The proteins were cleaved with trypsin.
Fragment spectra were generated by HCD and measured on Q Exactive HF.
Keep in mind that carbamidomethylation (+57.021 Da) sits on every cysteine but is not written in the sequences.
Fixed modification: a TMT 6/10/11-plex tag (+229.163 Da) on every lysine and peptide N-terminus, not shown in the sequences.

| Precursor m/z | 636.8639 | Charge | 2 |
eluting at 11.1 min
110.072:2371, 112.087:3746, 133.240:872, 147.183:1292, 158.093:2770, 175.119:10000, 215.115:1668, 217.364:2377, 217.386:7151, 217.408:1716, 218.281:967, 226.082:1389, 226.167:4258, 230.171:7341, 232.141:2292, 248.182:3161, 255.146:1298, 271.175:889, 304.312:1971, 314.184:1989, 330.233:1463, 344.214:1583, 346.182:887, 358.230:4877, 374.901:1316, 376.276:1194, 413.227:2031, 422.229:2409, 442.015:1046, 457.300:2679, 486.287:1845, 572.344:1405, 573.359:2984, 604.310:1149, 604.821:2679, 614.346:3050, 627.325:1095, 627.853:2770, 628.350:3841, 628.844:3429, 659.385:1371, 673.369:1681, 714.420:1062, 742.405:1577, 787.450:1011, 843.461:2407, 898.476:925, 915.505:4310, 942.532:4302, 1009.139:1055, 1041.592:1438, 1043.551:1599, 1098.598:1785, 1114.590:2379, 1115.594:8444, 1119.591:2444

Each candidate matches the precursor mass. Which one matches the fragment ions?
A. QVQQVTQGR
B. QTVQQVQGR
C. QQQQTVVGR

Answer: C
b and y ions matched in the spectrum: 7 for A, 6 for B and 13 for C.

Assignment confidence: 99%
Peak identities: 175.119 -> y1 | 232.141 -> y2 | 659.385 -> y6 | 787.450 -> y7 | 915.505 -> y8 | 358.230 -> b1 | 486.287 -> b2 | 614.346 -> b3 | 742.405 -> b4 | 843.461 -> b5 | 942.532 -> b6 | 1041.592 -> b7 | 1098.598 -> b8 | 158.093 -> y1-NH3 | 215.115 -> y2-NH3 | 314.184 -> y3-NH3 | 898.476 -> y8-NH3 | 330.233 -> a1 | 627.853 -> p-H2O 2+ | 628.350 -> p-NH3 2+ | 112.087 -> immonium R-NH3 | 230.171 -> whole tag